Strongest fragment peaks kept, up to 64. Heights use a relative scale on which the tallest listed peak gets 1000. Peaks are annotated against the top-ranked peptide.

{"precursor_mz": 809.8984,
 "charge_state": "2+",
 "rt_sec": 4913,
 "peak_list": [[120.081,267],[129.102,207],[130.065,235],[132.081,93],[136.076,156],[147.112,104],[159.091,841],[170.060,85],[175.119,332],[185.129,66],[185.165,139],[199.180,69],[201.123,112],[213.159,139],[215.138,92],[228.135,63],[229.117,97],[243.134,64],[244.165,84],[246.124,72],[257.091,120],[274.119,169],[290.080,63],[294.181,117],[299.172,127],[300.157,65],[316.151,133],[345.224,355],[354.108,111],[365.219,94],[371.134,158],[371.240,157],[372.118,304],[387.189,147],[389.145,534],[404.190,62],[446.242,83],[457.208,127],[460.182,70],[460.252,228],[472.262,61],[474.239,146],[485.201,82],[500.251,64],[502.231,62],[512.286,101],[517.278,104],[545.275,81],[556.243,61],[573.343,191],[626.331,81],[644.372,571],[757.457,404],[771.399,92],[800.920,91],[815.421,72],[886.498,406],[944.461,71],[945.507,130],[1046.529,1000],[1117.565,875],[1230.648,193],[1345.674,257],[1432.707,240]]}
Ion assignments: 159.091 W immonium, 175.119 y1, 185.129 int(LA), 201.123 int(DL-CO), 215.138 int(EI-CO), 229.117 int(DL), 243.134 int(EI), 246.124 a2, 274.119 b2, 290.080 int(C[+57.0215]E), 300.157 int(DLA), 316.151 int(SDL), 345.224 y3, 371.134 b3-H2O, 387.189 int(SDLA), 389.145 b3, 460.182 int(DLAC[+57.0215]), 460.252 y4, 502.231 b4, 644.372 y6, 757.457 y7, 886.498 y8, 1046.529 y9, 1117.565 y10, 1230.648 y11, 1345.674 y12, 1432.707 y13
Top hit: WSDLAC[+57.0215]EIALDAVR
Reliability: secure, 99%
PTMs: carbamidomethylation on C6 | Elemental formula: C70H111N19O23S | Calculated monoisotopic mass: 1617.7821 Da | Precursor mass error: +0.1 ppm | Share of listed intensity explained: 64% | From protein: T-complex protein 1 subunit gamma (A0A7M6UMW5) | Taxon: Nasonia vitripennis | Order not shown by the fragments: A9-L10, A12-V13

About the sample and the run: The biological material was derived from Nasonia vitripennis. Digestion enzyme: trypsin. Measurements were performed with Q Exactive HF as the instrument.